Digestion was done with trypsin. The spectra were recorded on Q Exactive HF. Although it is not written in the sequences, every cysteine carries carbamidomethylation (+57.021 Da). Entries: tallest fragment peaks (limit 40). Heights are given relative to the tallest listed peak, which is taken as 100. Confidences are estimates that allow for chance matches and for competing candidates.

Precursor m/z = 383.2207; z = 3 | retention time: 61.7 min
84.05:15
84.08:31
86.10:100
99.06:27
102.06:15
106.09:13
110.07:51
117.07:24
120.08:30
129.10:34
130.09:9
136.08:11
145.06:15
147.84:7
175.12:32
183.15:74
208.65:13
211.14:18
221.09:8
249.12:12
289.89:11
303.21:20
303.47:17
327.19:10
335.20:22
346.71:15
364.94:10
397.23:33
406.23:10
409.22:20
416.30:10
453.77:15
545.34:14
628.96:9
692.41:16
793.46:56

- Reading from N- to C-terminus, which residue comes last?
  Arginine (R).

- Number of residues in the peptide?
  10 residues long.

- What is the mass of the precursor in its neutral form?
  1146.640 Da = 3 × (m/z − 1.00728).

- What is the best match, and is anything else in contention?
  GSPITFEIKR
How sure: 99%

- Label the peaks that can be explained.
  m/z 175.12: y1
m/z 303.21: y2
m/z 416.30: y3
m/z 208.65: y3++
m/z 545.34: y4
m/z 692.41: y5
m/z 346.71: y5++
m/z 793.46: y6
m/z 397.23: y6++
m/z 453.77: y7++
m/z 335.20: y8+++
m/z 145.06: b2
m/z 117.07: a2
m/z 183.15: internal PI-CO
m/z 211.14: internal PI
m/z 249.12: internal TF
m/z 84.05: immonium E-H2O
m/z 84.08: immonium K-NH3
m/z 86.10: immonium L/I
m/z 102.06: immonium E
m/z 120.08: immonium F